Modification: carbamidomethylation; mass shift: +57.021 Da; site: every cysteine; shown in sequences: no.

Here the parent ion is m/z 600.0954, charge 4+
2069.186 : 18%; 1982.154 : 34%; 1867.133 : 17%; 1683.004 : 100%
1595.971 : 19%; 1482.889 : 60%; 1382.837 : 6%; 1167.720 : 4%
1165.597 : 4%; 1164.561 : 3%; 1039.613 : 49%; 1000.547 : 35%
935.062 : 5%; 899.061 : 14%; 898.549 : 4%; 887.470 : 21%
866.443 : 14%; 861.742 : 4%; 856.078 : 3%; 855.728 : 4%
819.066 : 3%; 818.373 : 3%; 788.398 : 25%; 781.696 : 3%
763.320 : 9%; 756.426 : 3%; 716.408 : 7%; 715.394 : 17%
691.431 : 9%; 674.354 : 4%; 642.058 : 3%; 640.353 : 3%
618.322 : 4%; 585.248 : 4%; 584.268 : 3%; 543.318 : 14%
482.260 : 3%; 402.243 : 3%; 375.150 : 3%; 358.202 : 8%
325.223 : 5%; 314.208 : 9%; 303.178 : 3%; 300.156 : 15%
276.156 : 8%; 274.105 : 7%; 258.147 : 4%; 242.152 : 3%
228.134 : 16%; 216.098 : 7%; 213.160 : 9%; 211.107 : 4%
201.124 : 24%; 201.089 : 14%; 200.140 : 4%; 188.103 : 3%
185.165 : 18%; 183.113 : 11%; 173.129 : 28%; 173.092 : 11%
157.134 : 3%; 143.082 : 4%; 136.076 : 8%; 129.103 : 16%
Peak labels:
276.156  y2
715.394  y6
358.202  y6^2
1039.613  y9
1167.720  y10
691.431  y12^2
1482.889  y13
1595.971  y14
1683.004  y15
898.549  y16^2
1867.133  y17
1982.154  y18
2069.186  y19
543.318  y20^4
228.134  b2
129.103  y1-H2O
258.147  y2-H2O
211.107  b2-NH3
584.268  b6-H2O
585.248  b6-NH3
200.140  a2
173.129  int. LS-CO
183.113  int. LS-H2O
188.103  int. NT-CO
201.124  int. LS
216.098  int. NT
274.105  int. SDA
300.156  int. DAL
314.208  int. LSI
325.223  int. KPV
375.150  int. TSDA
Putative peptide: LNTSDALSITTLKPVKPVKDEK
Confidence in the match: very strong, 99%
Also possible: none in contention
Precursor mass error: -0.1 ppm
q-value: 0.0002
Protein match: Nucleolar protein 6-like (LOC113504068, A0A7E5WP85)
Protein's organism: Trichoplusia ni
Neutral mass: 2396.352 Da
Residues whose order the peaks leave open: L1-N2, T11-L12, P14-K16, P17-D20, E21-K22

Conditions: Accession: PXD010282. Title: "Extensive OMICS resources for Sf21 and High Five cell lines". Species in the dataset: Spodoptera frugiperda and Trichoplusia ni. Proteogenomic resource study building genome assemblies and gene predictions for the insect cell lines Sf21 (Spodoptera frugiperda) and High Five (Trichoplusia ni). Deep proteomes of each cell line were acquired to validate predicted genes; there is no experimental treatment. Recorded for this sample: strain: High Five; material: cells; extract: tryptic peptides, high pH reversed-phase prefractionated; method: MaxQuant Andromeda peak list, HCD FTMS. For digestion, trypsin was used. Fragment peaks have been charge-reduced to 1+ wherever their charge could be determined.